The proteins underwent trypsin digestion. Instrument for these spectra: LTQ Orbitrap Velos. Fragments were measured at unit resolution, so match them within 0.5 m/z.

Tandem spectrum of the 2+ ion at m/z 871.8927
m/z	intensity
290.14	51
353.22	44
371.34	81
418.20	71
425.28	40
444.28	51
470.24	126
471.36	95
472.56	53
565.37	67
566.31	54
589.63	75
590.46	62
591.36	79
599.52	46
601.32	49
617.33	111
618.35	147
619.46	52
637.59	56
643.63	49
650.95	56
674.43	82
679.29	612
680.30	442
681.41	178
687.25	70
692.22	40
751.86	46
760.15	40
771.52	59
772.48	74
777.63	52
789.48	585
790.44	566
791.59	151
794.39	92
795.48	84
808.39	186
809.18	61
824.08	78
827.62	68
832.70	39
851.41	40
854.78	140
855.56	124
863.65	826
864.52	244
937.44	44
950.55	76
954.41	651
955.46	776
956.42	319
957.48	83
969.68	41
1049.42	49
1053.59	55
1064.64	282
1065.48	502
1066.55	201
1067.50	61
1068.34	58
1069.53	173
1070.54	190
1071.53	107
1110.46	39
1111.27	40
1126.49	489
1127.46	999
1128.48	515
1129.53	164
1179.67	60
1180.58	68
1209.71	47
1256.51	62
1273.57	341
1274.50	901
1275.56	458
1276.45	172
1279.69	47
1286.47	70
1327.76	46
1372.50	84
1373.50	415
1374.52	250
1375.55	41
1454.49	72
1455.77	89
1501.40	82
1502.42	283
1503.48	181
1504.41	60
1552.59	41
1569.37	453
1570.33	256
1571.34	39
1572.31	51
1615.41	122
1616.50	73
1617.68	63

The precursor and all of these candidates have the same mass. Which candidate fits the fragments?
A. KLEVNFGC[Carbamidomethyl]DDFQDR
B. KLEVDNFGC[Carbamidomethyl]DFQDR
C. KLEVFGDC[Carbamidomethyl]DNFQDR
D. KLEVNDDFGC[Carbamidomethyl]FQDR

C = KLEVFGDC[Carbamidomethyl]DNFQDR.

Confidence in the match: confident
Peak labels: y2 = 290.14, b3-H2O = 353.22, b3 = 371.34, y3 = 418.20, b4 = 470.24, y4 = 565.37, b5-H2O = 599.52, b5 = 617.33, b6 = 674.43, y5 = 679.29, b7-H2O = 771.52, b7-NH3 = 772.48, b7 = 789.48, y6 = 794.39, y7-NH3 = 937.44, y7 = 954.41, b9 = 1064.64, y8 = 1069.53, y9 = 1126.49, y10-NH3 = 1256.51, y10 = 1273.57, y11 = 1372.50